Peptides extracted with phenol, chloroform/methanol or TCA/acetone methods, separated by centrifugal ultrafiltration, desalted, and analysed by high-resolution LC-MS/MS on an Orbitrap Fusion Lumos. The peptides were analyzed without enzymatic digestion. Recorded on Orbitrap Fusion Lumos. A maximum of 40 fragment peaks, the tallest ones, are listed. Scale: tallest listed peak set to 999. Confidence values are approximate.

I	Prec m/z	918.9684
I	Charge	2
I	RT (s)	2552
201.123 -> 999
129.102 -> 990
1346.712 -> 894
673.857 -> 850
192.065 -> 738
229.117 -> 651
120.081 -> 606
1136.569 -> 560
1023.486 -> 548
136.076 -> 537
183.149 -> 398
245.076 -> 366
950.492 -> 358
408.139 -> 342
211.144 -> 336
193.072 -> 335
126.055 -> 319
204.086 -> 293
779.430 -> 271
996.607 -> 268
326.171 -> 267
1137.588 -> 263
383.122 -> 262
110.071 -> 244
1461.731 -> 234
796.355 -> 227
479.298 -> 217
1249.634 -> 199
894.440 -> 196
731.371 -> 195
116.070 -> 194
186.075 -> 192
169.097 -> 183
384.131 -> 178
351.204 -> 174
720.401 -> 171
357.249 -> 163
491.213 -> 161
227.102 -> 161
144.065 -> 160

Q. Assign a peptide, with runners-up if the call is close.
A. DLFDPIIEDYHKGFK, 90%

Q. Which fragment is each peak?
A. {"y3": 351.204, "y4": 479.298, "y7": 894.440, "y8": 1023.486, "y9": 1136.569, "y11": 1346.712, "y11++": 673.857, "y12": 1461.731, "y12++": 731.371, "b2": 229.117, "b4": 491.213, "y1-H2O": 129.102, "a2": 201.123, "internal PI-CO": 183.149, "internal PI": 211.144, "internal ED": 245.076, "internal DPI": 326.171, "internal EDY": 408.139, "immonium H": 110.071, "immonium F": 120.081, "immonium Y": 136.076}

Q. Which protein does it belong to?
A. arginine kinase (LOC103508767, A0A3Q0J1H2), residues 110 to 124 (not unique: other genes encoding it, 1).

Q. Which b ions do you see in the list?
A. b2 and b4.

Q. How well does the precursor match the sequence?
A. Calculated m/z: 918.9620; error: +7.0 ppm.

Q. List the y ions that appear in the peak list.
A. y3, y4, y7, y8, y9, y11 and y12.